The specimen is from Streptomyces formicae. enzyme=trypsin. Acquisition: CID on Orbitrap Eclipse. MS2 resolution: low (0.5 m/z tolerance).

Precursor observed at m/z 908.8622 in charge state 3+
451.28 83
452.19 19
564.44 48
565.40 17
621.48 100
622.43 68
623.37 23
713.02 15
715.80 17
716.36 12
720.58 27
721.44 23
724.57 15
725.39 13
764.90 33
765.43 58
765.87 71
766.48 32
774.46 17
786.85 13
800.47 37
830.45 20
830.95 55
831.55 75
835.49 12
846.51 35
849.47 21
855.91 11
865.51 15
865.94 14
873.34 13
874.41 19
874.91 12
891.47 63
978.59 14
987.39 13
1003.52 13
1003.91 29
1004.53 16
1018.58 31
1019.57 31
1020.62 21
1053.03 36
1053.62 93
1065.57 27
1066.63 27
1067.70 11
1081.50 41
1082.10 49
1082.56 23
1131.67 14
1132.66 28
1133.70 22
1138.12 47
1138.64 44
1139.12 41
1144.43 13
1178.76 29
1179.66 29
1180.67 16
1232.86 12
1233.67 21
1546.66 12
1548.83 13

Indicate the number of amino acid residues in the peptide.
21 residues in total.

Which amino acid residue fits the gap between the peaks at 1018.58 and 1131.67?
Here the gap is 113.09, a match for leucine or isoleucine (L/I) with its residue mass of 113.08.

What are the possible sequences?
[+304.2071]-MLGDIAILTGGTVISEEVGLK[+304.2071]
Conf.: 99%

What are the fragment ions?
y3+	621.48
y1+	451.28
b14++	830.95
y2+	564.44
b20++	1138.12
b19++	1081.50
b18++	1053.03
b13-H2O++	764.90
b7+	1018.58
y8+	1178.76
y7+	1065.57
y4+	720.58
y5+	849.47
y1+ iso1	452.19
y2+ iso1	565.40
b12++	724.57
y6+	978.59
b8+	1131.67
b9+	1232.86

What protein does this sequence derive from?
Chaperonin GroEL (groL, A0ABY3WTB7), residues 286 to 306; it is shared, with other genes numbering 1.

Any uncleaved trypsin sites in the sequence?
None.

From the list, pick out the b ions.
b7, b8, b9, b12, b14, b18, b19 and b20.

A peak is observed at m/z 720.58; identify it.
m/z 720.58 is assigned as y4+, that is, the last 4 residues (VGLK), charge 1+.